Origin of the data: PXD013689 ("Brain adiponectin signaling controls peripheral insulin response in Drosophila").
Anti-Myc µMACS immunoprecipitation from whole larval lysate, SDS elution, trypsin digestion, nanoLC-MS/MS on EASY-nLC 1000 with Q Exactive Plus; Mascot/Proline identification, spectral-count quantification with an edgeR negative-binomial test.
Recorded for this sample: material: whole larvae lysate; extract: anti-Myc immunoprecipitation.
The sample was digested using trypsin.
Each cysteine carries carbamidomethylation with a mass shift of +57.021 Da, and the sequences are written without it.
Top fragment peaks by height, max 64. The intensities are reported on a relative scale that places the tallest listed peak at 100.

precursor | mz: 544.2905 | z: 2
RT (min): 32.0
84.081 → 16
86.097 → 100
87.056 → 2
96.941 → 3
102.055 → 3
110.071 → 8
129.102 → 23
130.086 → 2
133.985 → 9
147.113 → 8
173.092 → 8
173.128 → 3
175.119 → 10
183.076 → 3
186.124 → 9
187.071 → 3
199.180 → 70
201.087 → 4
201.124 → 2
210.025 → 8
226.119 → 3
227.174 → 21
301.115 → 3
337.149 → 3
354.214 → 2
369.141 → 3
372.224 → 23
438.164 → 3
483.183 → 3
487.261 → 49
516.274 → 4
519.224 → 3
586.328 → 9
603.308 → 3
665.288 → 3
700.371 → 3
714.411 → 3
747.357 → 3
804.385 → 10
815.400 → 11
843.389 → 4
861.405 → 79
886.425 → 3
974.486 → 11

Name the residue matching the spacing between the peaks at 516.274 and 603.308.
Peak-to-peak difference 87.034; matches serine (S), residue mass 87.032.

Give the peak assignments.
147.113 (y1); 372.224 (y3); 516.274 (y5); 603.308 (y6); 747.357 (y8); 804.385 (y9); 861.405 (y10); 974.486 (y11); 227.174 (b2); 129.102 (y1-H2O); 130.086 (y1-NH3); 354.214 (y3-H2O); 843.389 (y10-H2O); 199.180 (a2); 226.119 (internal-PQ); 84.081 (imm K-NH3); 86.097 (imm L/I)

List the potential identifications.
ILGGGSSGSPQK (99%)

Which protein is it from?
Very-long-chain (3R)-3-hydroxyacyl-CoA dehydratase (Hacd1, Q9VKD2), residues 231 to 242.

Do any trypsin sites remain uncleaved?
None were missed.